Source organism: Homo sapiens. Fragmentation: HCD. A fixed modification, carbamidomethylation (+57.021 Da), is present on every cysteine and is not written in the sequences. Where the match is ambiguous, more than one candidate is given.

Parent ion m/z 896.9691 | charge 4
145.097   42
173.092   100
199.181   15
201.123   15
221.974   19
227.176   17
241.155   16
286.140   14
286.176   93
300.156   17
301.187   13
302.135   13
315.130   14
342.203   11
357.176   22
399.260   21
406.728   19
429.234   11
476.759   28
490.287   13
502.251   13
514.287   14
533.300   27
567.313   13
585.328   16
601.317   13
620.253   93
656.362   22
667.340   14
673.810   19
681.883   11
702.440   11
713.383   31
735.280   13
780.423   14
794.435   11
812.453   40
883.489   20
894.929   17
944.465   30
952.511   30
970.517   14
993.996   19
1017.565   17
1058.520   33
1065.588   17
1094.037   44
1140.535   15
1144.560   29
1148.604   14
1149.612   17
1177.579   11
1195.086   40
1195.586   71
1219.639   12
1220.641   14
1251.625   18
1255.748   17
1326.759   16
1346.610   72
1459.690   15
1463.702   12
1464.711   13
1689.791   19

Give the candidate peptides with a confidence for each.
TALLDAAGVASLLTTAEVVVTEIPKEEKDPGMGAMG
Match confidence: confident, 99%

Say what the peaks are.
145.097: a(2), 173.092: b(2), 199.181: int. LL-CO, 201.123: int. SL, 227.176: int. LL, 286.176: b(3), 300.156: int. LDA, 302.135: int. TAE, 315.130: int. DAAG, 342.203: int. LLD, 399.260: b(4), 429.234: int. VVTE, 514.287: b(5), 567.313: b(6)-H2O, 585.328: b(6), 620.253: y(7), 656.362: b(7), 673.810: y(13)++, 713.383: b(8), 735.280: y(8), 794.435: b(9)-H2O, 812.453: b(9), 883.489: b(10), 894.929: y(17)++, 944.465: y(18)++, 952.511: b(11)-H2O, 970.517: b(11), 993.996: y(19)++, 1058.520: y(20)++, 1065.588: b(12)-H2O, 1094.037: y(21)++, 1144.560: y(22)++, 1195.086: y(23)++, 1195.586: y(23)++ isotope, 1251.625: y(24)++, 1346.610: y(13), 1459.690: y(14), 1689.791: y(16)
Likely interfering peptide: GTGLDEAMEWLVETLK (2+, m/z 896.45): 490.287: y(4), 702.440: y(6), 1017.565: y(8), 1148.604: y(9), 1219.639: y(10), 1463.702: y(12)